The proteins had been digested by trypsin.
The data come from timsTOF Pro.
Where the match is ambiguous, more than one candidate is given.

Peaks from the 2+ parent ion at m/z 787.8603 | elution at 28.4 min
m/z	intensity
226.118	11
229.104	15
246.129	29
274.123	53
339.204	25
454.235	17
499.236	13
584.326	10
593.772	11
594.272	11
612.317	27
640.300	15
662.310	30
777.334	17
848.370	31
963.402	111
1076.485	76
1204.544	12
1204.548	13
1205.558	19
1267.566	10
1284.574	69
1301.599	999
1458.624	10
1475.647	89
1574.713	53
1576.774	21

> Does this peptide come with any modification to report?
Yes, it bears propionamide on C2.

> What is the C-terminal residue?
Lysine (K).

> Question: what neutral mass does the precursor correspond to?
1573.706 Da, i.e. (m/z − 1.00728) × 2.

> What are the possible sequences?
VC(pam)PQIDADNATDNK
Certainty: 99%
Runners-up: n/a

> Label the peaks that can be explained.
226.118 [PQ internal], 246.129 [a2], 274.123 [b2], 339.204 [PQI internal], 499.236 [b4], 584.326 [a5], 593.772 [y11-18^2], 594.272 [y11-18^2 isotope], 612.317 [b5], 662.310 [y6], 777.334 [y7], 848.370 [y8], 963.402 [y9], 1076.485 [y10], 1204.544 [y11], 1284.574 [y12-17], 1301.599 [y12], 1458.624 [y13-17], 1475.647 [y13], 1574.713 [precursor]

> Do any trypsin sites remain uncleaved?
No missed cleavages.

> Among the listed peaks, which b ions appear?
b2, b4 and b5.

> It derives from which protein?
Kinesin-like protein KIF21A (KIF21A, Q7Z4S6), residues 239 to 252.

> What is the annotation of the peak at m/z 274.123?
mz=274.123; ion=b2; description=the first 2 residues (VC), charge 1+